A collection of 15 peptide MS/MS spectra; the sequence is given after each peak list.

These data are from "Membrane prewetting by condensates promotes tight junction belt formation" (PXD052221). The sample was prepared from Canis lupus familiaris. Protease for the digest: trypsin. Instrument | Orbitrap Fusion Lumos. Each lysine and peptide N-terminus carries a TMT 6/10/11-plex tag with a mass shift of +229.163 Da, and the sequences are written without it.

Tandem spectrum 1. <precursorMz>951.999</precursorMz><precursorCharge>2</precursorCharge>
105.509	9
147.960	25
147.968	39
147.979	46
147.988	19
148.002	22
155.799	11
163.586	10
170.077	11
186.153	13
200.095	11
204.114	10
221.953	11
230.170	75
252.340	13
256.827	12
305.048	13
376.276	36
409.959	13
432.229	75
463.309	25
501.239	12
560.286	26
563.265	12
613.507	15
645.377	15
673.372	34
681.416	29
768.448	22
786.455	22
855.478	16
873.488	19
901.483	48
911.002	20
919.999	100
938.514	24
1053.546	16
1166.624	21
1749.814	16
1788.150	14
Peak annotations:
- y1 +K, 376.276
- y2 +S, 463.309
- y4 +AF, 681.416
- y5 +S, 768.448
- y6 +S, 855.478
- b2 +SD, 432.229
- b3 +Q, 560.286
- b4 +L, 673.372
- b5 +L, 786.455
- b6 +D, 901.483
- y7-CH4SO, 938.514
- y8-CH4SO, 1053.546
- y9-CH4SO, 1166.624
- a4, 645.377
- a6, 873.488
- p-CH4SO++, 919.999
- intact tag, 230.170
Candidate peptides:
1) SDQLLDM[+15.9949]SSAFSK (prob. 0.99)

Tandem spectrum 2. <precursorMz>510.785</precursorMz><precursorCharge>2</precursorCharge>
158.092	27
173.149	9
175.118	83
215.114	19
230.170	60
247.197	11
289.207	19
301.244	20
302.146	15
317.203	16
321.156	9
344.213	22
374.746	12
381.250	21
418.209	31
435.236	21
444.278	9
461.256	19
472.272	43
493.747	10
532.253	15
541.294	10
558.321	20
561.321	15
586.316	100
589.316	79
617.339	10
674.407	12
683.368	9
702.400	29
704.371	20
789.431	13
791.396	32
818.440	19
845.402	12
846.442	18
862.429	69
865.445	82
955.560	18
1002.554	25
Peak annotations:
- y1 +R, 175.118
- y6, 617.339
- y7 +S, 704.371
- b1 +S, 317.203
- b3 +SG, 461.256
- b4 +Q, 589.316
- b5 +L, 702.400
- b6 +S, 789.431
- y1-NH3, 158.092
- y2-NH3, 215.114
- y3-NH3, 302.146
- a1, 289.207
- a4, 561.321
- a5, 674.407
- intact tag, 230.170
Candidate peptides:
1) SSGQLSGR (prob. 0.99)

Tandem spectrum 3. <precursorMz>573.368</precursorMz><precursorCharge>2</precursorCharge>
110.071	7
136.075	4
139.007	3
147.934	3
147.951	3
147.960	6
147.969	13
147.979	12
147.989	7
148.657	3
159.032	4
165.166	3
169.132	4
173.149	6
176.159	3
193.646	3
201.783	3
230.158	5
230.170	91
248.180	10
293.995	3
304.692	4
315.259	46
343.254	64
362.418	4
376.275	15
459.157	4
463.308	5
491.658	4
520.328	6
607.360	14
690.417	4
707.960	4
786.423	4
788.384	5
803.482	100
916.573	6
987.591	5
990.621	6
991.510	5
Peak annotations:
- y1 +K, 376.275
- y2 +S, 463.308
- y3 +G, 520.328
- y4 +S, 607.360
- y6 +PV, 803.482
- b1 +I, 343.254
- a1, 315.259
- intact tag, 230.170
Candidate peptides:
1) IPVSGSK (prob. 0.95)

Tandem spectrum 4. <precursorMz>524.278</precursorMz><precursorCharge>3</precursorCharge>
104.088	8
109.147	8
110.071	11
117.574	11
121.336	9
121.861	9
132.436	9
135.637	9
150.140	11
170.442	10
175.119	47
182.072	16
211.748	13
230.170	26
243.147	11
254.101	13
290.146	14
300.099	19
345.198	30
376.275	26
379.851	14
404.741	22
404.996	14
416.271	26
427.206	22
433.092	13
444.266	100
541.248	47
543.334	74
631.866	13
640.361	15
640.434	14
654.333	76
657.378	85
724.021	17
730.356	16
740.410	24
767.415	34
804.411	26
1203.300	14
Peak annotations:
- y1 +R, 175.119
- y2 +D, 290.146
- y3 +H, 427.206
- y4 +N, 541.248
- y5 +L, 654.333
- y6 +L, 767.415
- b1 +D, 345.198
- b2 +V, 444.266
- b3 +V, 543.334
- b4 +N, 657.378
- b5 +M[+15.9949], 804.411
- b5-CH4SO, 740.410
- a2, 416.271
- Imm-H, 110.071
- intact tag, 230.170
Candidate peptides:
1) DVVNM[+15.9949]LLNHDR (prob. 0.99)

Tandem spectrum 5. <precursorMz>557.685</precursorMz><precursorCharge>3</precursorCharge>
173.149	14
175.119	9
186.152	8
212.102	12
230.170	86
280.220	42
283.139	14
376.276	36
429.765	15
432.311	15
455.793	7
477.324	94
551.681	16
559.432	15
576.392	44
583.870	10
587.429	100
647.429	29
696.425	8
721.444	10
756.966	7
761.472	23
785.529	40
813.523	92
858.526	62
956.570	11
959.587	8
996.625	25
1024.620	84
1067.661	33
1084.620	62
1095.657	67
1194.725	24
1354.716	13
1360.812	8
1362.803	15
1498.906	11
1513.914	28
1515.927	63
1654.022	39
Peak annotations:
- y1 +K, 376.276
- y2 +T, 477.324
- y3 +V, 576.392
- y4 +A, 647.429
- y5 +N, 761.472
- y6 +P, 858.526
- y6++, 429.765
- y8 +PE, 1084.620
- b1 +K, 587.429
- b3 +PE, 813.523
- b4++ +P, 455.793
- b5 +N, 1024.620
- b6 +A, 1095.657
- b7 +V, 1194.725
- a1, 559.432
- a3, 785.529
- a5, 996.625
- a6, 1067.661
- p-H2O+++, 551.681
- internal PN, 212.102
- internal PNA, 283.139
- intact tag, 230.170
Candidate peptides:
1) KPEPNAVTK (prob. 0.99)

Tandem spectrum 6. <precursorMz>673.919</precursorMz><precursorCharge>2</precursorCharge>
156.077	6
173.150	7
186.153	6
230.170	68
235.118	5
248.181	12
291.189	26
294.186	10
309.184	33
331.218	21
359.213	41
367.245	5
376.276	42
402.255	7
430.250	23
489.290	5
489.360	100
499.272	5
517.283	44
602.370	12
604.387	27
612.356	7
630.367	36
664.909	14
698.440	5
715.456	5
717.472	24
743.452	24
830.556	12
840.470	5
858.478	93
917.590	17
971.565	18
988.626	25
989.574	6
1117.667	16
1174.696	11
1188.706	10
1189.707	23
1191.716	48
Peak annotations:
- y1 +K, 376.276
- y2 +L, 489.360
- y3 +D, 604.387
- y4 +L, 717.472
- y5 +L, 830.556
- y6 +S, 917.590
- y7 +A, 988.626
- b1 +E, 359.213
- b2 +A, 430.250
- b3 +S, 517.283
- b4 +L, 630.367
- b5 +L, 743.452
- b6 +D, 858.478
- b7 +L, 971.565
- b3-H2O, 499.272
- b4-H2O, 612.356
- b6-H2O, 840.470
- a1, 331.218
- a2, 402.255
- a3, 489.290
- a4, 602.370
- a5, 715.456
- p-H2O++, 664.909
- intact tag, 230.170
Candidate peptides:
1) EASLLDLK (prob. 0.99)

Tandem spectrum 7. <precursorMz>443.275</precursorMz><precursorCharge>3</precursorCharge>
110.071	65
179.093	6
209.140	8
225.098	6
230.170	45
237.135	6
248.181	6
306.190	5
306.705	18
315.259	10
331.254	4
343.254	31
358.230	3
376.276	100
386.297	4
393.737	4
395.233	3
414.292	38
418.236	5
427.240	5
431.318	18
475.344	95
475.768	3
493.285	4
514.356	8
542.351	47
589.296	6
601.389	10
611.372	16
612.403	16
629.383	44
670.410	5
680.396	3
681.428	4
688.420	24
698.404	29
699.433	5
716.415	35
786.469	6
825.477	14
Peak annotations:
- y1 +K, 376.276
- y2 +V, 475.344
- y3 +H, 612.403
- y3++, 306.705
- y4 +S, 699.433
- y5 +S, 786.469
- y5++, 393.737
- y7++ +AQ, 493.285
- b1 +L, 343.254
- b2 +A, 414.292
- b3 +Q, 542.351
- b4 +S, 629.383
- b5 +S, 716.415
- b6++ +H, 427.240
- y4-H2O, 681.428
- b4-H2O, 611.372
- b5-H2O, 698.404
- b6-H2O++, 418.236
- a1, 315.259
- a2, 386.297
- a3, 514.356
- a4, 601.389
- a5, 688.420
- internal HV-CO, 209.140
- internal SH, 225.098
- internal HV, 237.135
- Imm-H, 110.071
- intact tag, 230.170
Candidate peptides:
1) LAQSSHVK (prob. 0.99)

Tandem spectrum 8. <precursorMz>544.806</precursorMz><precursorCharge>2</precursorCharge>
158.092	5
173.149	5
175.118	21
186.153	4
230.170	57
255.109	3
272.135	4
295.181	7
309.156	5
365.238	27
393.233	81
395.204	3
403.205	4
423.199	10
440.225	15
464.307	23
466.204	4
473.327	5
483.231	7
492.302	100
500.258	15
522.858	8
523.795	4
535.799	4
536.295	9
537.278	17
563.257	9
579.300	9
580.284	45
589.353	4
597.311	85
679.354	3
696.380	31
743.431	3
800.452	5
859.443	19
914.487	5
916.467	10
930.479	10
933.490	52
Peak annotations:
- y1 +R, 175.118
- y4 +GGN, 403.205
- y5 +P, 500.258
- y6 +P, 597.311
- y7 +V, 696.380
- b1 +Y, 393.233
- b2 +V, 492.302
- b3 +P, 589.353
- b5 +PG, 743.431
- b6 +G, 800.452
- b7 +N, 914.487
- y1-NH3, 158.092
- y2-NH3, 272.135
- y5-NH3, 483.231
- y6-NH3, 580.284
- y7-NH3, 679.354
- a1, 365.238
- a2, 464.307
- p-H2O++, 535.799
- p-NH3++, 536.295
- internal PPGG, 309.156
- internal PPGGN, 423.199
- intact tag, 230.170
Candidate peptides:
1) YVPPGGNR (prob. 0.99)

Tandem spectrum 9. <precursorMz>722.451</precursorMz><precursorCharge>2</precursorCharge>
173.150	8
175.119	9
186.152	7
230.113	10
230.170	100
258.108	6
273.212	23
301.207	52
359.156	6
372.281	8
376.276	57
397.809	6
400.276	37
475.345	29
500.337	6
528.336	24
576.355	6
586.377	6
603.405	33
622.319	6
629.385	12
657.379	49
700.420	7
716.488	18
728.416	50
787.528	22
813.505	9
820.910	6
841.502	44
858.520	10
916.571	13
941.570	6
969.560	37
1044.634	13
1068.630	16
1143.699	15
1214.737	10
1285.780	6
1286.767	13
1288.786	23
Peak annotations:
- y1 +K, 376.276
- y2 +V, 475.345
- y3 +Q, 603.405
- y4 +I, 716.488
- y5 +A, 787.528
- y6 +E, 916.571
- y7 +Q, 1044.634
- y8 +V, 1143.699
- b1 +A, 301.207
- b2 +V, 400.276
- b3 +Q, 528.336
- b4 +E, 657.379
- b5 +A, 728.416
- b6 +I, 841.502
- b7 +Q, 969.560
- b8 +V, 1068.630
- y3-NH3, 586.377
- a1, 273.212
- a2, 372.281
- a3, 500.337
- a4, 629.385
- a5, 700.420
- a6, 813.505
- a7, 941.570
- internal QE-CO, 230.113
- internal QE, 258.108
- intact tag, 230.170
Candidate peptides:
1) AVQEAIQVK (prob. 0.99)

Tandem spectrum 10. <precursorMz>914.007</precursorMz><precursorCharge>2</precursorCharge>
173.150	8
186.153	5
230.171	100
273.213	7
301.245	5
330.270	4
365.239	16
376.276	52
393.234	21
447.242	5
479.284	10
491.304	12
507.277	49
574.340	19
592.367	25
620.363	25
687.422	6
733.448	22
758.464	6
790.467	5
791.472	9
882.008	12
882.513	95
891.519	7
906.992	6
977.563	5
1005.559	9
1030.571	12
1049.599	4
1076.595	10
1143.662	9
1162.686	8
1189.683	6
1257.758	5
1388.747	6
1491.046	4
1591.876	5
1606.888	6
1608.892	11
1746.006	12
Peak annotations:
- y1 +K, 376.276
- y2 +D, 491.304
- b1 +Y, 393.234
- b2 +N, 507.277
- b3 +I, 620.363
- b4 +L, 733.448
- b5 +G, 790.467
- b6 +T, 891.519
- b7 +N, 1005.559
- b8 +A, 1076.595
- b9 +I, 1189.683
- y3-CH4SO, 574.340
- y4-CH4SO, 687.422
- y5-CH4SO, 758.464
- y8-CH4SO, 1030.571
- y9-CH4SO, 1143.662
- a1, 365.239
- a2, 479.284
- a3, 592.367
- a7, 977.563
- p-CH4SO++, 882.008
- intact tag, 230.171
Candidate peptides:
1) YNILGTNAIM[+15.9949]DK (prob. 0.99)

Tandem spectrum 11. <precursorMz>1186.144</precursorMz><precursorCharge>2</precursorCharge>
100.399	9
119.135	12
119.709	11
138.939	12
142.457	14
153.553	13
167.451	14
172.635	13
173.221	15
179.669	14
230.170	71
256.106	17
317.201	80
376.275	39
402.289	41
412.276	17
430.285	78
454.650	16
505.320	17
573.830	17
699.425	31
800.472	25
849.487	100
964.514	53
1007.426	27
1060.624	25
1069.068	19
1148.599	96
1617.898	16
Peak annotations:
- y1 +K, 376.275
- y2 +E, 505.320
- y6, 849.487
- y7 +D, 964.514
- y9 +PS, 1148.599
- b1 +S, 317.201
- b2 +I, 430.285
- b5 +PTA, 699.425
- b6 +T, 800.472
- b8 +IF, 1060.624
- b2-H2O, 412.276
- a2, 402.289
- intact tag, 230.170
Candidate peptides:
1) SIPTATIFYPSDGVSTEK (prob. 0.99)

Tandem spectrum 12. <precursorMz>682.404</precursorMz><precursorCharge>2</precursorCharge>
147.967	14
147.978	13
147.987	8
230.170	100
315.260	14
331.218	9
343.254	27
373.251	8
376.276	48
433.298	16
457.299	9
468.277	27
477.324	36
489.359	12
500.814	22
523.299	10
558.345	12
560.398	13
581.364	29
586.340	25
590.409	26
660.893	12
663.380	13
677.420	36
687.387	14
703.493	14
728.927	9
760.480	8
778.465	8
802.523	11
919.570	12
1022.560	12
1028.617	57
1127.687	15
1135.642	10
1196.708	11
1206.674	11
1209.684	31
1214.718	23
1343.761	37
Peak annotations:
- y1 +K, 376.276
- y2 +G, 433.298
- y4 +PF, 677.420
- y5 +T, 778.465
- b1 +L, 343.254
- b2 +N, 457.299
- b3 +E, 586.340
- b4 +T, 687.387
- a1, 315.260
- a3, 558.345
- intact tag, 230.170
Candidate peptides:
1) LNETPFGK (prob. 0.99)

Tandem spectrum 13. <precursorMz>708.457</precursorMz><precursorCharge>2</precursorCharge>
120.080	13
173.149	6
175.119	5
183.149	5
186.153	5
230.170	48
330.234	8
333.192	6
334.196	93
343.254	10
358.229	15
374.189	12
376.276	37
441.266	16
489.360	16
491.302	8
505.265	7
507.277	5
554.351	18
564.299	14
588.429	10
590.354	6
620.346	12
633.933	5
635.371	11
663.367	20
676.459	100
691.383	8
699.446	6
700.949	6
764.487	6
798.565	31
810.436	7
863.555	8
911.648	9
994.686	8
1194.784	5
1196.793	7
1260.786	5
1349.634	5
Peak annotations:
- y1 +K, 376.276
- y2 +L, 489.360
- y3 +V, 588.429
- y5 +PI, 798.565
- y6 +L, 911.648
- b1 +Q, 358.229
- b2 +M[+15.9949], 505.265
- y7-CH4SO, 994.686
- b2-CH4SO, 441.266
- b3-CH4SO, 554.351
- b5-CH4SO, 764.487
- b6-CH4SO, 863.555
- a1, 330.234
- a3, 590.354
- p-CH4SO++, 676.459
- p-H2O++, 699.446
- intact tag, 230.170
Candidate peptides:
1) QM[+15.9949]LPIVLK (prob. 0.99)

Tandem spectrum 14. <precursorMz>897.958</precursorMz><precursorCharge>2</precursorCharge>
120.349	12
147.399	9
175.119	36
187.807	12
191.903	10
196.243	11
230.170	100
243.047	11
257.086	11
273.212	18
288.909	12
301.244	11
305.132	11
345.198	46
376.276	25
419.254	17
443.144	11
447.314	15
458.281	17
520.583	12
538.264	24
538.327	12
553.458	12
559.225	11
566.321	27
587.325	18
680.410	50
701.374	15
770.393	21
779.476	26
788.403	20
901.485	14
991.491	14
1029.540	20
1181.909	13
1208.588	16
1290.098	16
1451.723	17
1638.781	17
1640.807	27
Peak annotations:
- y1 +R, 175.119
- y4 +AYE, 538.264
- y10, 1208.588
- b1 +D, 345.198
- b2 +L, 458.281
- b3 +E, 587.325
- b4 +N, 701.374
- b5 +S, 788.403
- b6 +L, 901.485
- b7 +Q, 1029.540
- b5-H2O, 770.393
- intact tag, 230.170
Candidate peptides:
1) DLENSLQVEAYER (prob. 0.99)

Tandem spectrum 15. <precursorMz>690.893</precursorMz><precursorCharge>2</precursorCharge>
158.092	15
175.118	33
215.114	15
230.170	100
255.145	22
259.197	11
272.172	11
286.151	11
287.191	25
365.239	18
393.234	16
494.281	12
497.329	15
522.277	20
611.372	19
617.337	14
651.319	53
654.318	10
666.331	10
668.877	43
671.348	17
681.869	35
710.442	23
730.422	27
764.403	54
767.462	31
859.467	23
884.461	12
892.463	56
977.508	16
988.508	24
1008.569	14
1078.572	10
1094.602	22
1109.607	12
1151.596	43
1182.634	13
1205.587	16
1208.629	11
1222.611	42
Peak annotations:
- y1 +R, 175.118
- y2 +P, 272.172
- y7, 671.348
- y10 +GGV, 884.461
- y12 +PL, 1094.602
- b1 +G, 287.191
- b3 +PL, 497.329
- b5 +GG, 611.372
- b6 +V, 710.442
- b7 +G, 767.462
- b10 +PGS, 1008.569
- b11 +T, 1109.607
- y1-NH3, 158.092
- y2-NH3, 255.145
- y7-NH3, 654.318
- a1, 259.197
- intact tag, 230.170
Candidate peptides:
1) GPLGGVGPGSTPR (prob. 0.99)